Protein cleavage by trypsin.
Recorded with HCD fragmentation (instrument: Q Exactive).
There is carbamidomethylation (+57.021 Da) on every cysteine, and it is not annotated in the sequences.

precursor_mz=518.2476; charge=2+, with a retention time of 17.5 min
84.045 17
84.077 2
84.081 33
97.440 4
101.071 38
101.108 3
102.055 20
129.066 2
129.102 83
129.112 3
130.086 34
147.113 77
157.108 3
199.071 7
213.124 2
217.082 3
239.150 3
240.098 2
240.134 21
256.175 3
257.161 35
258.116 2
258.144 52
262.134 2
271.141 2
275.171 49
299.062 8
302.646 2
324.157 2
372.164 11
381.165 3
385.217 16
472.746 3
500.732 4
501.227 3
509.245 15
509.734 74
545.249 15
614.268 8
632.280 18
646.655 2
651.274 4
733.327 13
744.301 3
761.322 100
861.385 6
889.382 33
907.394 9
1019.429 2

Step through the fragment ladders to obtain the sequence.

For precursor m/z 518.2476 and charge 2+: neutral mass 1034.481 Da.

y series, read from the C-terminus, starting from water plus a proton (19.018):
y1 147.113: +128.095 = K
y2 275.171: +128.058 = Q
y ion 651.274: +376.103 = a gap that this step does not resolve
Last y -> MH+ (whole peptide): 384.21 = a gap that this step does not resolve

Beginning at a proton (1.007), read the b ions from the N-terminus:
b2 256.175: +255.168 = tentatively R + V, order unknown
b3 385.217: +129.042 = E
b4 545.249: +160.032 = C(+57.02)
b5 632.280: +87.031 = S
b6 761.322: +129.042 = E
b7 889.382: +128.060 = Q
Gap from the last b ion to MH+ - H2O: 128.10 = K

These singly charged ions give only part of the sequence: (255.168 Da)ECSEQK.

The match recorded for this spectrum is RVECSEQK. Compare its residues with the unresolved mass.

The gap of 255.168 is RV, calculated 255.170.
Its calculated mass is 1034.481 Da, and the precursor gives 1034.481.

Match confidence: confident, 99%
Ions assigned: 84.045 is imm E-H2O | 84.081 is imm K-NH3 | 101.071 is imm Q | 101.108 is imm K | 102.055 is imm E | 129.102 is y(1)-H2O | 129.112 is a(1) | 130.086 is y(1)-NH3 | 147.113 is y(1) | 199.071 is SE-H2O internal | 217.082 is SE internal | 239.150 is b(2)-NH3 | 256.175 is b(2) | 257.161 is y(2)-H2O | 258.144 is y(2)-NH3 | 275.171 is y(2) | 372.164 is b(6)-H2O²⁺ | 381.165 is b(6)²⁺ | 385.217 is b(3) | 509.245 is precursor-H2O²⁺ | 509.734 is precursor-NH3²⁺ | 545.249 is b(4) | 614.268 is b(5)-H2O | 632.280 is b(5) | 651.274 is y(5) | 733.327 is a(6) | 744.301 is b(6)-NH3 | 761.322 is b(6) | 861.385 is a(7) | 889.382 is b(7)